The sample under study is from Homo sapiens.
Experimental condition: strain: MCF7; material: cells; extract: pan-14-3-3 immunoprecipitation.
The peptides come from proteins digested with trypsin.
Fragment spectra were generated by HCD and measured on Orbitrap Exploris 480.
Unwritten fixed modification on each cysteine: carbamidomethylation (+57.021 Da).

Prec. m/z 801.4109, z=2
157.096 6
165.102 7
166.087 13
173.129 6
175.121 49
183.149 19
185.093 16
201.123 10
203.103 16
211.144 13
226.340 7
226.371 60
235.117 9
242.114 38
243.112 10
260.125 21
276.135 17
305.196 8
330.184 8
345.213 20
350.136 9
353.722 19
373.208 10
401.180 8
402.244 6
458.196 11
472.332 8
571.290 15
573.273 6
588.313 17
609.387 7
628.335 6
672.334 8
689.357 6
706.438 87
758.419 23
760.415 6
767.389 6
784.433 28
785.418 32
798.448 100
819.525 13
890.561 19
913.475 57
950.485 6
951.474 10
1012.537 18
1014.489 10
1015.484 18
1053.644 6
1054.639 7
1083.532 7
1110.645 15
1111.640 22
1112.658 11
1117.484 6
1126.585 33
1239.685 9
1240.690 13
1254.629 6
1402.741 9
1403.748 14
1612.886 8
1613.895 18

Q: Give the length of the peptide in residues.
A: 14 residues.

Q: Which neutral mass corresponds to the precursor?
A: 1600.807 Da, from (m/z − 1.00728) × 2.

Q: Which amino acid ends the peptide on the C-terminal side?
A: Arginine, R.

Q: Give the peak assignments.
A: y1 +R 175.121 | y3 +NI 402.244 | y5 +GE 588.313 | y7 +PL 798.448 | y8 +D 913.475 | y9 +V 1012.537 | y10 +N 1126.585 | y11 +Q 1254.629 | b2 +LS 201.123 | b6 689.357 | y5-17 571.290 | b3-18 330.184 | b5-17 573.273 | b6-17 672.334 | a2 173.129

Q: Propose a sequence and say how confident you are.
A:
1) LSFQNVDPLGENIR [0.90]
Likely interfering peptide: TTGIVM(+15.99)DSGDGVTHTVPIYEGYALPHAILR [z=4] - b2 203.103 | b3 260.125 | b4 373.208 | y5 609.387 | y6 706.438 | y7 819.525 | y8 890.561 | y10 1110.645 | y11 1239.685 | y12 1402.741 | y14 1612.886